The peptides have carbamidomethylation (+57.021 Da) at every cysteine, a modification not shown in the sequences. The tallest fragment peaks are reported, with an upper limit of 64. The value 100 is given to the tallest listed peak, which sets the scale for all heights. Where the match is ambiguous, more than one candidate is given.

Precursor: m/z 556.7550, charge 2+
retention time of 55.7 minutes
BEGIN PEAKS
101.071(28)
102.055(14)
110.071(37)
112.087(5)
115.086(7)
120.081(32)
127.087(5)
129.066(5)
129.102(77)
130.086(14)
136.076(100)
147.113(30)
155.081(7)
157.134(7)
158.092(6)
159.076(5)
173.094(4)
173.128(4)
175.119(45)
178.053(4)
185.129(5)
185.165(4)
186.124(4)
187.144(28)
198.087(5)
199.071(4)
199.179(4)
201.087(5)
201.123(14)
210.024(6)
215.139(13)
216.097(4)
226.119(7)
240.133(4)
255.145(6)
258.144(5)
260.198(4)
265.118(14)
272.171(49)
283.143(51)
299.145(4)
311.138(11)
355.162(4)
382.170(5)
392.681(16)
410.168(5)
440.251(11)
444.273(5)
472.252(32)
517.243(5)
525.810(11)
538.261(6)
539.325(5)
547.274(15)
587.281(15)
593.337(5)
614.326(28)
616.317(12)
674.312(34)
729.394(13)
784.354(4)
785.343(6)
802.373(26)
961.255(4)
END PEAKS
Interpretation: YFQSN(deam)AEPR 99%
Matched intensity: 52%; Species: Homo sapiens; Precursor neutral mass: 1111.495 Da; Residues the ladder does not order: Y1-F2, A6-E7
Marked peaks:
101.071: immonium Q
102.055: immonium E
112.087: immonium R-NH3
120.081: immonium F
136.076: immonium Y
158.092: y(1)-NH3+
173.094: int(AE-CO)
175.119: y(1)+
198.087: int(QS-H2O)
201.087: int(AE)
216.097: int(QS)
255.145: y(2)-NH3+
272.171: y(2)+
283.143: a(2)+
311.138: b(2)+
392.681: y(7)-H2O++
472.252: y(4)+
587.281: y(5)+
674.312: y(6)+
784.354: y(7)-H2O+
785.343: y(7)-NH3+
802.373: y(7)+

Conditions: Sample organism: Homo sapiens. Conditions of this sample: strain: primary erythroid progenitor (CFU-E) cells; material: whole cell lysate; clinical group: healthy donor; treatment: unstimulated, growth factor deprived; method: label-free LC-MS/MS, Q Exactive. Digestion enzyme: trypsin. Fragmentation | HCD.